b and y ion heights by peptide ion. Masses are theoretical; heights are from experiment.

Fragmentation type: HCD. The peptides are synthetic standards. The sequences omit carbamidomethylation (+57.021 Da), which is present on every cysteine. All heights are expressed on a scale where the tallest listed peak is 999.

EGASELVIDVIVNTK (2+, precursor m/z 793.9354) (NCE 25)
147.113 20 y1+
187.071 40 b2+
248.160 60 y2+
258.108 70 b3+
345.140 60 b4+
362.203 200 y3+
461.272 200 y4+
474.183 130 b5+
574.356 170 y5+
587.267 230 b6+
673.424 100 y6+
686.336 270 b7+
788.451 480 y7+
799.420 100 b8+
901.535 999 y8+
914.447 70 b9+
1000.604 719 y9+
1013.515 80 b10+
1113.688 410 y10+
1126.599 70 b11+
1225.667 40 b12+
1242.730 100 y11+
1329.762 100 y12+

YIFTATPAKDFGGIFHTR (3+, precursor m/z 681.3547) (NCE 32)
175.119 80 y1+
207.116 30 y3++
276.167 80 y2+
277.155 460 b2+
280.651 40 y4++
365.703 20 y6++
394.214 40 y7++
413.226 110 y3+
424.223 50 b3+
467.748 30 y8++
525.271 50 b4+
560.294 190 y4+
589.309 200 y10++
624.828 70 y11++
673.354 939 y12++
685.343 30 b13++
723.878 310 y13++
730.399 70 y6+
741.885 10 b14++
759.397 200 y14++
787.421 260 y7+
809.920 370 y15++
815.419 40 b15++
865.445 30 b8+
883.455 969 y16++
883.949 999 b16++
934.489 250 y8+
939.997 50 y17++
1049.516 260 y9+
1108.567 20 b10+
1177.611 80 y10+
1248.648 60 y11+
1345.701 320 y12+
1446.749 10 y13+

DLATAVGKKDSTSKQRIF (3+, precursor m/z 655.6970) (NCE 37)
166.086 110 y1+
229.118 999 b2+
300.155 270 b3+
389.732 40 y6++
401.203 70 b4+
435.271 100 y3+
440.256 20 y7++
472.240 50 b5+
483.772 120 y8++
541.285 50 y9++
563.330 230 y4+
605.333 190 y10++
669.380 140 y11++
691.425 130 y5+
697.891 619 y12++
747.425 420 y13++
778.457 240 y6+
782.944 410 y14++
833.468 490 y15++
868.986 480 y16++
879.505 130 y7+
966.537 320 y8+
999.547 30 b10+
1081.564 370 y9+
1209.659 220 y10+
1337.754 30 y11+
1394.775 70 y12+

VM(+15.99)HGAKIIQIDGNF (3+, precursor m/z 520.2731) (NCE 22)
166.086 999 y1+
247.111 60 b2+
280.129 40 y2+
320.665 20 b6++
337.151 10 y3+
377.207 70 b7++
384.170 30 b3+
433.749 250 b8++
497.779 619 b9++
512.229 50 b5+
554.321 639 b10++
611.834 759 b11++
640.345 330 b12++
656.854 20 y12++
697.366 929 b13++
753.408 30 b7+
866.492 30 b8+
994.550 30 b9+

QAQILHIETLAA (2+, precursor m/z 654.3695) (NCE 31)
161.092 999 y2+
200.103 699 b2+
274.176 70 y3+
328.162 120 b3+
467.261 170 b8++
517.785 400 b9++
691.389 150 b6+
804.473 90 b7+
933.515 180 b8+
1034.563 300 b9+
1147.647 80 b10+